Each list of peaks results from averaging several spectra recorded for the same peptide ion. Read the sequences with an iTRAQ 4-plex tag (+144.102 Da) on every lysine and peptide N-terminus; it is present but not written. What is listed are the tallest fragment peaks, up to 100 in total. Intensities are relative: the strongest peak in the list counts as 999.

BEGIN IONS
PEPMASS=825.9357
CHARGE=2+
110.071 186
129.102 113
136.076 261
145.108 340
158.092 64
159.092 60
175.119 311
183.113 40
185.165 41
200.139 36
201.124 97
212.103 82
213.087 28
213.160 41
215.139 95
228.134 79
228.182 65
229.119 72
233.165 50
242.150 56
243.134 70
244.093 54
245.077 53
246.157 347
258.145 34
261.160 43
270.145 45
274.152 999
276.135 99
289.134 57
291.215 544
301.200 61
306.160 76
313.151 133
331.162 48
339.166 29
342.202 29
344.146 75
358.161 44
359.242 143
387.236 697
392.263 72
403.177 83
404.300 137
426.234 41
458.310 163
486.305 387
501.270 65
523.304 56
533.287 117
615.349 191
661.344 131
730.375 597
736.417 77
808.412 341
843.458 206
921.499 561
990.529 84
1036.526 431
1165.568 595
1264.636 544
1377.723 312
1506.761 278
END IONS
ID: EIVEDIFQLNMR
Estimated probability: 99%
Modifications: only the fixed ones; Theoretical neutral mass: 1649.8569 Da; Intensity explained: 76%; Bond coverage: 10 of 11; Residues whose order the peaks leave open: L9-N10
Peaks accounted for:
- cleaved tag, 145.108
- y1-NH3, 158.092
- y1, 175.119
- int(IV-CO), 185.165
- int(LN-CO), 200.139
- int(VE-CO), 201.124
- int(IV), 213.160
- int(LN), 228.134
- int(VE), 229.119
- int(IF-CO), 233.165
- int(QL), 242.150
- int(ED), 245.077
- a1, 246.157
- int(IF), 261.160
- b1, 274.152
- int(FQ), 276.135
- y2-NH3, 289.134
- y2, 306.160
- int(IVE), 342.202
- int(VED), 344.146
- int(EDI), 358.161
- a2, 359.242
- b2, 387.236
- y3-NH3, 403.177
- a3, 458.310
- b3, 486.305
- y4, 533.287
- b4, 615.349
- y5, 661.344
- b5, 730.375
- y6, 808.412
- b6, 843.458
- y7, 921.499
- b7, 990.529
- y8, 1036.526
- y9, 1165.568
- y10, 1264.636
- y11, 1377.723

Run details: Sample source (organism): Plasmodium falciparum. Fragmented by HCD.